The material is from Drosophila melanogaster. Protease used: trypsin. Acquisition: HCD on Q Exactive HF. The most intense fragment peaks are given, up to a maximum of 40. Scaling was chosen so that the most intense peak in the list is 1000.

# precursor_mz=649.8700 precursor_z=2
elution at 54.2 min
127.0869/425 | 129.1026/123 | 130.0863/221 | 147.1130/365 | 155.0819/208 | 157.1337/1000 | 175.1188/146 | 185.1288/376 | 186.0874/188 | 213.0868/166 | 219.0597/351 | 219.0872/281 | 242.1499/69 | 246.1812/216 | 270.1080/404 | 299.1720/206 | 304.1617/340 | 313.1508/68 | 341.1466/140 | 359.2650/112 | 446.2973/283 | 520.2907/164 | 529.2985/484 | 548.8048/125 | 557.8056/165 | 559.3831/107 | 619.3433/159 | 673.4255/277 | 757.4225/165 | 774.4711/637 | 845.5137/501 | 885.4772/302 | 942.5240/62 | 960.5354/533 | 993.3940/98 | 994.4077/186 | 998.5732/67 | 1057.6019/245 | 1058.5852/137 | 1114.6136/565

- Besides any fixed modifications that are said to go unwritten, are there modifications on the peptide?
  None.

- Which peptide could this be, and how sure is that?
  ALGPDATNLSLVK, 99%

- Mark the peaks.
  127.0869 = int(GP-CO) | 129.1026 = y1-H2O+ | 130.0863 = y1-NH3+ | 147.1130 = y1+ | 155.0819 = int(GP) | 157.1337 = a2+ | 185.1288 = b2+ | 213.0868 = int(PD) | 242.1499 = b3+ | 246.1812 = y2+ | 270.1080 = int(GPD) | 341.1466 = int(GPDA) | 359.2650 = y3+ | 446.2973 = y4+ | 520.2907 = y10-H2O++ | 529.2985 = y10++ | 548.8048 = y11-H2O++ | 557.8056 = y11++ | 559.3831 = y5+ | 673.4255 = y6+ | 774.4711 = y7+ | 845.5137 = y8+ | 942.5240 = y9-H2O+ | 960.5354 = y9+ | 1114.6136 = y11+

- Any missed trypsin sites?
  No missed cleavages.

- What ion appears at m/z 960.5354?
  The peak at m/z 960.5354 is the ion y9+, which here means the last 9 residues (DATNLSLVK), charge 1+.

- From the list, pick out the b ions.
  b2 and b3.

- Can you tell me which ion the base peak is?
  Ion: a2+. m/z: 157.1337. Corresponds to the first 2 residues (AL), charge 1+, minus CO.